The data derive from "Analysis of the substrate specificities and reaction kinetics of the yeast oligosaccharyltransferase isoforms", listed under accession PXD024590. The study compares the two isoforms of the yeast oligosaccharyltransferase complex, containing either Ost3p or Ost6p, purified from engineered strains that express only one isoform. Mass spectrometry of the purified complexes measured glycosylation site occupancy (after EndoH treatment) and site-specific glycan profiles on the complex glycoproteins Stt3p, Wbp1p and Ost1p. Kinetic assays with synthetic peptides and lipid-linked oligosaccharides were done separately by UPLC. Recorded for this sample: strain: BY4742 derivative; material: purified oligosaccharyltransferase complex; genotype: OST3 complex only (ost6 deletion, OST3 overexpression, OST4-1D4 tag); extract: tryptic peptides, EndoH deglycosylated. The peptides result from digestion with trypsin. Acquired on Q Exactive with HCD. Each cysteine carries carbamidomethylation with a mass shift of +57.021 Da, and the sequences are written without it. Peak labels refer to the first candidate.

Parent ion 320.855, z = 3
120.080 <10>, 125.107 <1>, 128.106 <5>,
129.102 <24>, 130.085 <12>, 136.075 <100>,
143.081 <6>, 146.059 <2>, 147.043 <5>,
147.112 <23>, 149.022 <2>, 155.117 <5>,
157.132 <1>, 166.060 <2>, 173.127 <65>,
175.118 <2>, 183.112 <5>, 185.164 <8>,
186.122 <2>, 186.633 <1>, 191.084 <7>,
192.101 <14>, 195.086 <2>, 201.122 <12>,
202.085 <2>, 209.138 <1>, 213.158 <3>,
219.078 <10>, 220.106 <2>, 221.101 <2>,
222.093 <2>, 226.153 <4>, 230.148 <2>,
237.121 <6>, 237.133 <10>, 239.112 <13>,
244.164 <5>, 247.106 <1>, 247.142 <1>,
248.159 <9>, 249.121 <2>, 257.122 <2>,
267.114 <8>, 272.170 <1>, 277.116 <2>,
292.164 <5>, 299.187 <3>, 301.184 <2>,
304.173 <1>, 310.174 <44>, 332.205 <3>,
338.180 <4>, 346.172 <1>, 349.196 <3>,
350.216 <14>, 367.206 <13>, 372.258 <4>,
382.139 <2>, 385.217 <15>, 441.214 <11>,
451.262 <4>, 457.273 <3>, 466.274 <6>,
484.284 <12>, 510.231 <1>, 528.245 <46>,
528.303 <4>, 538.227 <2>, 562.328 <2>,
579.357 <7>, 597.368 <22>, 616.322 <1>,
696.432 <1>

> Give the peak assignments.
* 147.112 = y1 +K
* 248.159 = y2 +T
* 385.217 = y3 +H
* 484.284 = y4 +V
* 597.368 = y5 +L
* 299.187 = y5(2+)
* 696.432 = y6 +V
* 129.102 = y1-18
* 130.085 = y1-17
* 230.148 = y2-18
* 367.206 = y3-18
* 466.274 = y4-18
* 579.357 = y5-18
* 247.106 = b2-18
* 346.172 = b3-18
* 237.121 = a2
* 338.180 = VHT internal
* 350.216 = LVH internal
* 451.262 = LVHT internal
* 136.075 = imm Y

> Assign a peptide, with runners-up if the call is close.
YTVLVHTK
Confidence: almost certain, 99%

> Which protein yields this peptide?
Iron transport multicopper oxidase FET3 (FET3, P38993), residues 257 to 264.

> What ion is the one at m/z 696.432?
Identity of m/z 696.432: y6 - the last 6 residues (VLVHTK), charge 1+.

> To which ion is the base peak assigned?
The peak at m/z 136.075 is imm Y: the immonium ion of tyrosine.

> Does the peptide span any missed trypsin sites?
There are none.